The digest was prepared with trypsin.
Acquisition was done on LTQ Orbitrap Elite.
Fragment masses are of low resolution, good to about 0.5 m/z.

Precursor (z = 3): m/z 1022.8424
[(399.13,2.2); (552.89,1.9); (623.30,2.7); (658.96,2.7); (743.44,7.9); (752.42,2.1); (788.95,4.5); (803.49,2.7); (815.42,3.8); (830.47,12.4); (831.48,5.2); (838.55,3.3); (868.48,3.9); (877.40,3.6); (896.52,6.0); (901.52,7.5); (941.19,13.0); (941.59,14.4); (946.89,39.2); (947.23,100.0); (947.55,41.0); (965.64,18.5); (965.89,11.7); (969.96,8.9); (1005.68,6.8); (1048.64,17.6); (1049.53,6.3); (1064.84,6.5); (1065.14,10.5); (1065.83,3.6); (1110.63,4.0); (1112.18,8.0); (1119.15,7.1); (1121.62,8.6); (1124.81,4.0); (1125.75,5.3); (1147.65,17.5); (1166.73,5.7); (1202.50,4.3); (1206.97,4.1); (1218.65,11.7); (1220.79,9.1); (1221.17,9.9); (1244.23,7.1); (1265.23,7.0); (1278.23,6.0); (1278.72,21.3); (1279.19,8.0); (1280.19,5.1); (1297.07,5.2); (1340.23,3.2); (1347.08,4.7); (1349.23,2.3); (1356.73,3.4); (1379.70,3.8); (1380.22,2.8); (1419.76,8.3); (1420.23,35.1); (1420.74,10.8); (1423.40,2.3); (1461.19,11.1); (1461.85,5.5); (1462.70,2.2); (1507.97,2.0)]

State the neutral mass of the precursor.
Neutral mass: 3065.505 Da; formula: (m/z − 1.00728) × 3.

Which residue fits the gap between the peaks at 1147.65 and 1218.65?
The observed gap, 71.00, agrees with the residue mass of alanine (A), 71.04.

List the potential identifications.
VEPSVDFNWQPLHWLAVFASYAQAYK
Certainty: confident
Also possible: none in contention

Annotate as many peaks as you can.
m/z 743.44: y6
m/z 830.47: y7
m/z 901.52: y8
m/z 1048.64: y9
m/z 1147.65: y10
m/z 1218.65: y11
m/z 1220.79: y20++
m/z 1278.23: y21++
m/z 1419.76: y24++
m/z 947.23: y24+++
m/z 1202.50: b10
m/z 868.48: b14++
m/z 1119.15: b19++
m/z 1244.23: b21++
m/z 1461.19: b25++
m/z 941.19: y24-H2O+++ or y24-NH3+++
m/z 831.48: y7 13C
m/z 1049.53: y9 13C

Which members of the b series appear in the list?
b10, b14, b19, b21 and b25.

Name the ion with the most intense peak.
The peak at m/z 947.23 is assigned to y24+++, which represents the last 24 residues (PSVDFNWQPLHWLAVFASYAQAYK), charge 3+.

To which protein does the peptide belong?
TonB-dependent receptor (BAE30_09495, A0A1E7YUA3), residues 525 to 550; the same sequence is also encoded elsewhere (other genes: 2).